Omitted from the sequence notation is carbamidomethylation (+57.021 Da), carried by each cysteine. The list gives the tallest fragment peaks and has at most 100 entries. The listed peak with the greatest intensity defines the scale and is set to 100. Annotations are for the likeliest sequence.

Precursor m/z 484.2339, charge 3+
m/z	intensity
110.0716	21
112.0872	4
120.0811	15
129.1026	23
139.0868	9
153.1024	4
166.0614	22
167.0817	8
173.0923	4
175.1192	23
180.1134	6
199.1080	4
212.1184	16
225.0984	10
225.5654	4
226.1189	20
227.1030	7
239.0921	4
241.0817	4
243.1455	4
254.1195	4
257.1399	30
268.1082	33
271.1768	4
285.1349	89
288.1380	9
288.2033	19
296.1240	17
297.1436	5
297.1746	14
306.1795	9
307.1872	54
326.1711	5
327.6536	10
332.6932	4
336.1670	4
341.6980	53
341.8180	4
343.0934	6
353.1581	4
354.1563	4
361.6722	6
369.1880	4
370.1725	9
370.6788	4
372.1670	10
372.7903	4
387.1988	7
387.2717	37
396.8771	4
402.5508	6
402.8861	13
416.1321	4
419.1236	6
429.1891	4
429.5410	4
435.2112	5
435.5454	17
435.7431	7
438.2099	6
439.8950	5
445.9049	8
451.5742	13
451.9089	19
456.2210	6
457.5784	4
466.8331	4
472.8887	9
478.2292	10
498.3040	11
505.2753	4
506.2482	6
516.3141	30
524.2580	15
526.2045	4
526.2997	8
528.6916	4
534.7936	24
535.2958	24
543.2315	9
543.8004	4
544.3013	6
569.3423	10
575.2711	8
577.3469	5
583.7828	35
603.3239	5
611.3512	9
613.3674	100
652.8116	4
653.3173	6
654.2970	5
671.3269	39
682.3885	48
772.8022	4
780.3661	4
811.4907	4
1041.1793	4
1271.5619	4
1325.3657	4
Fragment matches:
ion	m/z
y1 +R	175.1192
y2 +L	288.2033
y3 +V	387.2717
y4 +E	516.3141
y5 +P	613.3674
y5++	307.1872
y6 +S[Phospho]	780.3661
y10++	583.7828
y11+++ +H	435.2112
b2 +FH	285.1349
b3 +S	372.1670
b4 +G	429.1891
b5 +N	543.2315
b6 +K	671.3269
b6++	336.1670
y2-NH3	271.1768
y4-H2O	498.3040
y6-H3PO4	682.3885
y6-H3PO4++	341.6980
y10-H3PO4++	534.7936
y10-NH3++	575.2711
y11-H3PO4++	603.3239
b3-H2O	354.1563
b5-NH3	526.2045
b6-H2O	653.3173
b6-NH3	654.2970
b6-NH3++	327.6536
b7-H3PO4++	370.6788
a2	257.1399
parent-H3PO4+++	451.5742
parent-H2O+++	478.2292
internal PE-CO	199.1080
internal HS	225.0984
internal PE	227.1030
internal NK	243.1455
internal PEV	326.1711
internal SGNK	387.1988
immonium H	110.0716
immonium R-NH3	112.0872
immonium F	120.0811
parent-H3PO4+++ 13C	451.9089
y10-H3PO4++ 13C	535.2958
Candidate: FHSGNKS[Phospho]PEVLR
Confidence: 99%
Other contenders: nothing close
Calculated monoisotopic mass: 1449.6766 Da; Precursor error: +2.3 ppm; Explained intensity: 64%; Organism: Mus musculus

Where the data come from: The sample analysed here came from Mus musculus. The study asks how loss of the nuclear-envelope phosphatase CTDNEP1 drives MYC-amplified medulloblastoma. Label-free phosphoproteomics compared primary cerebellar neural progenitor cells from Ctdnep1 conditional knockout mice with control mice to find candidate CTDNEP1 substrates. Digestion of the proteins employed trypsin. Instrument | LTQ Orbitrap Elite.